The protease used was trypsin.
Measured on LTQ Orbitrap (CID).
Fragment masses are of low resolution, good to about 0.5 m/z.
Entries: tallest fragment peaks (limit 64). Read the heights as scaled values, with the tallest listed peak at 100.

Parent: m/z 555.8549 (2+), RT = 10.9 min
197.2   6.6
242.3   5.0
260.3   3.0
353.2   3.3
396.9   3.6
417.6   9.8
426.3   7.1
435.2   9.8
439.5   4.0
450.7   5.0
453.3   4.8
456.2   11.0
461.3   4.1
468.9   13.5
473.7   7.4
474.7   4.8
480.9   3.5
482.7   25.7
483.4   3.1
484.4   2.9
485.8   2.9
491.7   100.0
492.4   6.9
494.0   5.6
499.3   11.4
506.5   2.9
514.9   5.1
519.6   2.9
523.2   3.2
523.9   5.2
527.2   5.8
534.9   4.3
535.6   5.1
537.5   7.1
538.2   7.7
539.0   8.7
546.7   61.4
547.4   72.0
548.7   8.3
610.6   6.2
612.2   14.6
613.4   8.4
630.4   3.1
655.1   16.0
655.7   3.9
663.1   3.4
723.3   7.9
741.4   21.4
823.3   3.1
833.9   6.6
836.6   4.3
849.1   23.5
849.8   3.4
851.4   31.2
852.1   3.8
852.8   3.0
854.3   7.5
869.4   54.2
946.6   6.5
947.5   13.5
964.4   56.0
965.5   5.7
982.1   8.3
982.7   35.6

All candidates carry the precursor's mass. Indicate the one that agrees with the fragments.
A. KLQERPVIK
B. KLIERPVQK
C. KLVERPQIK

Candidate A. Series b and y, matched ions: 15 for A, 9 for B and 11 for C.

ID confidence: 0.99
Identified fragments: 353.2 (b3-NH3) | 435.2 (y7²⁺) | 456.2 (y4) | 482.7 (b8²⁺ or y8-H2O²⁺) | 491.7 (y8²⁺) | 499.3 (b4) | 546.7 (parent-H2O²⁺) | 612.2 (y5) | 723.3 (y6-H2O) | 741.4 (y6) | 851.4 (b7) | 869.4 (y7) | 947.5 (b8-NH3) | 964.4 (b8) | 982.7 (y8)